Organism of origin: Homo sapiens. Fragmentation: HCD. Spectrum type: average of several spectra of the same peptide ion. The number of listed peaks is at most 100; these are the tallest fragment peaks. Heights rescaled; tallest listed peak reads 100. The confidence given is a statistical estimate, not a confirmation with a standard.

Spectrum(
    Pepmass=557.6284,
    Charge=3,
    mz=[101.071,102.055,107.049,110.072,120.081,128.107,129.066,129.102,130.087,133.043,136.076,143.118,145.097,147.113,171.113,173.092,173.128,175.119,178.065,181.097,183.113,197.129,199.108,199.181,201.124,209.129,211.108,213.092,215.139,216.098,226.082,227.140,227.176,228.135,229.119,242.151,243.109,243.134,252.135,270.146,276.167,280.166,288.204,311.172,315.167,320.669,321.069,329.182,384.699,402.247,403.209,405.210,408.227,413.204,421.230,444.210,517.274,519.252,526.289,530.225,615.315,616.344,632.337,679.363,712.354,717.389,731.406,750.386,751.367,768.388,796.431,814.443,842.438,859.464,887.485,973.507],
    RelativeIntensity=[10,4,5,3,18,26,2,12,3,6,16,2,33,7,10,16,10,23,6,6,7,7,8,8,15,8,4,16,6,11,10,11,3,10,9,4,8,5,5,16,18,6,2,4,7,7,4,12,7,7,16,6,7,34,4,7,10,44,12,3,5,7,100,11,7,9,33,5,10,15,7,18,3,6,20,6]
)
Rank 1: TAPTVDLNQVLNETR
Confidence in the match: very high, 99%
Explained intensity: 44%
Peaks accounted for: Q immonium = 101.071, E immonium = 102.055, a_2 = 145.097, b_2 = 173.092, y_1 = 175.119, a_3 = 242.151, b_3-H2O = 252.135, b_3 = 270.146, y_2 = 276.167, y_3 = 405.210, internal PTVD = 413.204, y_7-H2O++ = 421.230, y_4 = 519.252, internal PTVDL = 526.289, y_5-NH3 = 615.315, y_5 = 632.337, y_6 = 731.406, y_7-NH3 = 842.438, y_7 = 859.464, y_8 = 973.507